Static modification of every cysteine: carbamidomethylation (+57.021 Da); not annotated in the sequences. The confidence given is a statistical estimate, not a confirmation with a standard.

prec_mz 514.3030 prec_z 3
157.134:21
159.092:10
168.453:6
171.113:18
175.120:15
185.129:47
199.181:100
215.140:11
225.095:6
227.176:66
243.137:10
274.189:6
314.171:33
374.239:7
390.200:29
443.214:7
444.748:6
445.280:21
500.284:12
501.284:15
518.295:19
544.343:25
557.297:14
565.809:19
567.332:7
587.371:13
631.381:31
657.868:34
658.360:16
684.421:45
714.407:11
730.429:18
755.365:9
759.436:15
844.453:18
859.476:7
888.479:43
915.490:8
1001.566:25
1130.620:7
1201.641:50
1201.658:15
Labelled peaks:
y(4) 390.200
y(5) 518.295
y(6) 631.381
y(7) 759.436
y(8) 888.479
y(8) 2+ 444.748
y(9) 1001.566
y(9) 2+ 501.284
y(10) 1130.620
y(10) 2+ 565.809
y(11) 1201.641
y(12) 2+ 657.868
y(13) 2+ 714.407
b(2) 227.176
y(10)-NH3 2+ 557.297
a(2) 199.181
int. LA-CO 157.134
int. LA 185.129
int. LAE 314.171
int. AELE 443.214
Rank 1: ILLAELEQLKGQ[+0.9840]GK (prob. 0.95)
Modifications: deamidation on Q12
Monoisotopic mass: 1539.8872 Da
Matched intensity: 66%
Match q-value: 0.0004
Protein's organism: Homo sapiens
Measured neutral mass: 1539.887 Da
Order taken from the database: G11-K14

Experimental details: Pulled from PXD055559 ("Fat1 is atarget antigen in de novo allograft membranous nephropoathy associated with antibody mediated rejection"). Source organism: Homo sapiens. Sample conditions: material: kidney allograft glomeruli (laser-microdissected, FFPE). For digestion, trypsin was used. The instrument was Q Exactive.